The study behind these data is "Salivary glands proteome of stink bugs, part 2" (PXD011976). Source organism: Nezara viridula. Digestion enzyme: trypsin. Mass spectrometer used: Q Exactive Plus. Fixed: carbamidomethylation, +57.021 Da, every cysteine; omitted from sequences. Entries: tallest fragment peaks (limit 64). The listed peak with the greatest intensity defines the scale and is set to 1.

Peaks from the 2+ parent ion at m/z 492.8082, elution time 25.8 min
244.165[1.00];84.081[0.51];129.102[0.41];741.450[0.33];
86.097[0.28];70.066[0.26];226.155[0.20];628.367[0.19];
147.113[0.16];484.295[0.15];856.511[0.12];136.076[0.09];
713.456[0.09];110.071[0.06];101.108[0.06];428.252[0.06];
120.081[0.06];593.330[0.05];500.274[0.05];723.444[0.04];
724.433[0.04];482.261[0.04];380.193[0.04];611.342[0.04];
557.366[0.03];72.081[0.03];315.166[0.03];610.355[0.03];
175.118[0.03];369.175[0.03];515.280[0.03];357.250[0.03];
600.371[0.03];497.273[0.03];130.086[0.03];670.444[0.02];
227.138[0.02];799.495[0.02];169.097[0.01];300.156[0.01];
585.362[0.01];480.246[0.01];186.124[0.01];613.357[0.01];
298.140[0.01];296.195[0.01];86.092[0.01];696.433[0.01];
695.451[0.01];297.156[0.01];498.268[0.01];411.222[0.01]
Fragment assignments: 147.11 is y1 +K, 244.17 is y2 +P, 357.25 is y3 +I, 557.37 is y5 +SL, 670.44 is y6 +L, 799.50 is y7 +E, 856.51 is y8 +G, 186.12 is b2 +KG, 315.17 is b3 +E, 428.25 is b4 +L, 515.28 is b5 +S, 628.37 is b6 +L, 741.45 is b7 +I, 129.10 is y1-H2O, 130.09 is y1-NH3, 226.16 is y2-H2O, 227.14 is y2-NH3, 169.10 is b2-NH3, 297.16 is b3-H2O, 298.14 is b3-NH3, 411.22 is b4-NH3, 497.27 is b5-H2O, 610.36 is b6-H2O, 611.34 is b6-NH3, 723.44 is b7-H2O, 101.11 is a1, 600.37 is a6, 713.46 is a7, 484.30 is parent-NH3(2+), 300.16 is internal-GEL, 70.07 is immonium P, 84.08 is immonium K-NH3, 86.10 is immonium L/I
Candidate: KGELSLIPK
Confidence in the match: high, 99%
Other contenders: none
Formula: C45H81N11O13; Explained intensity: 87%; Bond coverage: 8 of 8; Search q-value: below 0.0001; Protein match: Lysine--tRNA ligase (NEZAVI_LOCUS6027, A0A9P0H5M2); Location: 195-203; Residues the ladder does not order: none